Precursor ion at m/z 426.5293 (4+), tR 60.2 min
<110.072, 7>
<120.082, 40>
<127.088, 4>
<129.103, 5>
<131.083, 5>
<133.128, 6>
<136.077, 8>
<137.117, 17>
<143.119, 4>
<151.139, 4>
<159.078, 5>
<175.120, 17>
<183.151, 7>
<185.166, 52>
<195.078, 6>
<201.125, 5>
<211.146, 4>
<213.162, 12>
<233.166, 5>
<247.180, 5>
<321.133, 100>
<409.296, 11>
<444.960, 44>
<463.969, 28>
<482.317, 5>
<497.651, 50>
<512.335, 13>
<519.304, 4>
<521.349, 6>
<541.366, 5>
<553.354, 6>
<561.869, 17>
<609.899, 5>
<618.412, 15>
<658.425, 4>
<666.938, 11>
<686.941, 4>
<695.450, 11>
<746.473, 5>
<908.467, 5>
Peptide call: LVTGPLVLNRVPLRR
Probability: 99%
Theoretical neutral mass: 1702.0730 Da
Share of listed intensity explained: 56%
Bonds covered: 9 of 14
From protein: Large ribosomal subunit protein eL6 (RPL6, Q02878)
Position in protein: 174-188
Species: Homo sapiens
Stretches of unproven order: L1-V2, L8-V11, P12-L13
Ions assigned: y1 175.120, y4 541.366, y8^2 512.335, y9^2 561.869, y10^2 618.412, y11^2 666.938, y11^3 444.960, y12^2 695.450, y12^3 463.969, y13^3 497.651, b2 213.162, b13^2 686.941, y9-NH3^2 553.354, y10-NH3^2 609.899, y11-NH3^2 658.425, a2 185.166, internal-TG-CO 131.083, internal-TG 159.078, internal-PL-CO 183.151, internal-VT 201.125, internal-PL 211.146

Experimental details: Sample origin: Homo sapiens. Experimental condition: extract: whole proteome; method: triplex SILAC (light/medium/heavy), basic reversed-phase fractionation, Q Exactive; silac mix: light DMSO, medium lenalidomide 1 uM, heavy lenalidomide 10 uM; fraction: 24. Fragmentation by HCD.